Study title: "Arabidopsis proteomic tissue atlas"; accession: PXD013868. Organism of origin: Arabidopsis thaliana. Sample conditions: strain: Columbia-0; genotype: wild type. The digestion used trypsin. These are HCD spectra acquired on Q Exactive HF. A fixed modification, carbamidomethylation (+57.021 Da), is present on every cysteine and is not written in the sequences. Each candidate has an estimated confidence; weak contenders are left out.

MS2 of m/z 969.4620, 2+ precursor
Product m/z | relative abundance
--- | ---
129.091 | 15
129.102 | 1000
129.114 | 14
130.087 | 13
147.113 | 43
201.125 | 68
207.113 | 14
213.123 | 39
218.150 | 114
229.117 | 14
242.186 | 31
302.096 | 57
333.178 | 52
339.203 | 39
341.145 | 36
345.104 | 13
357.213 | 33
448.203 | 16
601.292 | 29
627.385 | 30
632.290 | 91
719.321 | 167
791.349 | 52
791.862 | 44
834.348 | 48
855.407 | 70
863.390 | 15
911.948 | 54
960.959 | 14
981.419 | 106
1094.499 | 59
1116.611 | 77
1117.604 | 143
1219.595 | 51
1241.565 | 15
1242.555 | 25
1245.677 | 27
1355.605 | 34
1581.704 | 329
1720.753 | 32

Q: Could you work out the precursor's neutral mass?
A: 1936.909 Da, the result of (m/z minus 1.00728) times 2.

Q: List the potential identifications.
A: DLKPENFLFDSPSDDAK (0.99)

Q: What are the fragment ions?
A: 129.102 = y1-H2O | 1581.704 = y14 | 719.321 = y7 | 218.150 = y2 | 981.419 = y9 | 632.290 = y6 | 855.407 = y15²⁺ | 201.125 = a2 | 1094.499 = y10 | 302.096 = internal-DDA | 911.948 = y16²⁺ | 791.349 = y14²⁺ | 333.178 = y3 | 1219.595 = b10 | 834.348 = y8 | 147.113 = y1 | 339.203 = b3-H2O | 341.145 = internal-PEN | 1355.605 = y12 | 357.213 = b3 | 1720.753 = b15 | 242.186 = internal-LK | 601.292 = b10-H2O²⁺ | 448.203 = y4 | 1241.565 = y11 | 229.117 = b2 | 960.959 = parent-NH3²⁺ | 130.087 = y1-NH3

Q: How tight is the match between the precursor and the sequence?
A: The m/z should be 969.4600 in theory, so the error is +2.1 ppm.